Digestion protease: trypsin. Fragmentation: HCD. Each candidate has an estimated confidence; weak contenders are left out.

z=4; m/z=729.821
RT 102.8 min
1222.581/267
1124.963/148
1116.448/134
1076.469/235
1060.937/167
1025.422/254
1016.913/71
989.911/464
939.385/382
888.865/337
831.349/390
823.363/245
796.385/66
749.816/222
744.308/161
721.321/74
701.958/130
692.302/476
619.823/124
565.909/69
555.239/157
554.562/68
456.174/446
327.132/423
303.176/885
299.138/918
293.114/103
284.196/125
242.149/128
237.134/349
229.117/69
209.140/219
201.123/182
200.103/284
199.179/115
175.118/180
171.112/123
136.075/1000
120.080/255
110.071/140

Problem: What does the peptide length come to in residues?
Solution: 25 residues long.

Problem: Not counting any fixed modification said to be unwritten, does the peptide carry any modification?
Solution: Yep: deamidation on N14.

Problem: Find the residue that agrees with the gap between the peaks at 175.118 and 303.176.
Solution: Between the peaks lies a gap of 128.058, matching glutamine (Q), for which the residue mass is 128.059.

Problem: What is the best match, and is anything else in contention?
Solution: YYEVLGAAATTDYN(deam)NNHEGREEDQR (probable)

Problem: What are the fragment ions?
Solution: 175.118 (y1), 303.176 (y2), 692.302 (y11^2+), 749.816 (y12^2+), 831.349 (y13^2+), 554.562 (y13^3+), 888.865 (y14^2+), 939.385 (y15^2+), 989.911 (y16^2+), 1025.422 (y17^2+), 1060.937 (y18^2+), 1124.963 (y20^2+), 327.132 (b2), 456.174 (b3), 555.239 (b4), 796.385 (b7), 1016.913 (y17-17^2+), 1116.448 (y20-17^2+), 299.138 (a2), 171.112 (internal LG), 200.103 (internal GAA), 201.123 (internal EV-28), 229.117 (internal EV), 242.149 (internal LGA), 293.114 (internal YE), 110.071 (imm. H), 136.075 (imm. Y)